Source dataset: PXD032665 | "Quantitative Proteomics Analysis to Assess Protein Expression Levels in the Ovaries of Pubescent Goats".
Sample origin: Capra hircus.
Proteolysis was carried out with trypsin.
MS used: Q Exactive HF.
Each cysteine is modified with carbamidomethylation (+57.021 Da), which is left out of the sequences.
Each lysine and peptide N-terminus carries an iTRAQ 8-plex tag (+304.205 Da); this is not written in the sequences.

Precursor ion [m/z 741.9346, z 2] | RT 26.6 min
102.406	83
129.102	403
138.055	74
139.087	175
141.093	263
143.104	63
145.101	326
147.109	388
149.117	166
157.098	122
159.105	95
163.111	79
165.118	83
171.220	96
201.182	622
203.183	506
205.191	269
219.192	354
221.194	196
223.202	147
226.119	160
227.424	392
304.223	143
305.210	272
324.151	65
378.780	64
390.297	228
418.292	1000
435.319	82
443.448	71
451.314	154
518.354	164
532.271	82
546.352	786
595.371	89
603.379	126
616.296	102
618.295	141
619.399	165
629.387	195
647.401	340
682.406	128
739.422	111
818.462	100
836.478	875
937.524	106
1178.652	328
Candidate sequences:
1) LQTPGSGSK, probability 0.99
Modified residues: only the fixed ones
Molecular formula: C50[13C]14H111N17[15N]2O20
Monoisotopic mass: 1481.8663 Da
Error: -7.9 ppm
Share of listed intensity explained: 43%
Cleavages seen: 7 of 8
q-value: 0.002
Measured neutral mass: 1481.855 Da
Residues whose order the peaks leave open: G7-S8
Fragment ions: y(1) (451.314); y(3) (595.371); y(4) (682.406); y(5) (739.422); y(6) (836.478); y(7) (937.524); b(1) (418.292); b(2) (546.352); b(3) (647.401); y(6)-18 (818.462); b(3)-18 (629.387); a(1) (390.297); a(2) (518.354); a(3) (619.399); tag ion (305.210)